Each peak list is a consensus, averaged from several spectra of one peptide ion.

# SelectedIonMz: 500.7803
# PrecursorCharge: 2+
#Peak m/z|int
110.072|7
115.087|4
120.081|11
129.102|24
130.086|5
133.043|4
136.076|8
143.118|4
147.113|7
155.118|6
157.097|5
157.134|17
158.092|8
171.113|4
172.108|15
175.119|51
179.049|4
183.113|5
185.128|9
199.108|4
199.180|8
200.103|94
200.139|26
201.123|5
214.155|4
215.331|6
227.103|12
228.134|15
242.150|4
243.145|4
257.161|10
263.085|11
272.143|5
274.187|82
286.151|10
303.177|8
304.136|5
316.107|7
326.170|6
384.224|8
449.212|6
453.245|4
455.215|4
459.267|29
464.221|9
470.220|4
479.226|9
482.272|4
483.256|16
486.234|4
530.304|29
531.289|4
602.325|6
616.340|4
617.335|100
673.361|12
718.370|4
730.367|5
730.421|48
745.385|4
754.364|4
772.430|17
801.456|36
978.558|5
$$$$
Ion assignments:
175.119  y1+ +R
303.177  y2+ +Q
459.267  y4+ +GV
530.304  y5+ +A
617.335  y6+ +S
730.421  y7+ +L
801.456  y8+ +A
200.103  b2+ +(carb)-GV
384.224  b4+ +AL
158.092  y1-NH3+
286.151  y2-NH3+
453.245  b5-H2O+
172.108  a2+
243.145  a3+
129.102  internal GV-CO
143.118  internal VA-CO
157.097  internal GV
157.134  internal AL-CO
171.113  internal VA
183.113  internal LS-H2O
185.128  internal AL
200.139  internal VQ-CO
201.123  internal LS
228.134  internal VQ
Sequence: (carb)-GVALSAGVQR, confident, 99%
Theoretical neutral mass: 999.5461 Da
Explained intensity: 62%
Backbone bonds with an ion: 7 of 9
Protein's organism: Escherichia coli
Order not fixed by the main ion series: G1-V2, G7-V8

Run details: The sample originates from Escherichia coli. Tandem mass spectra were obtained by HCD.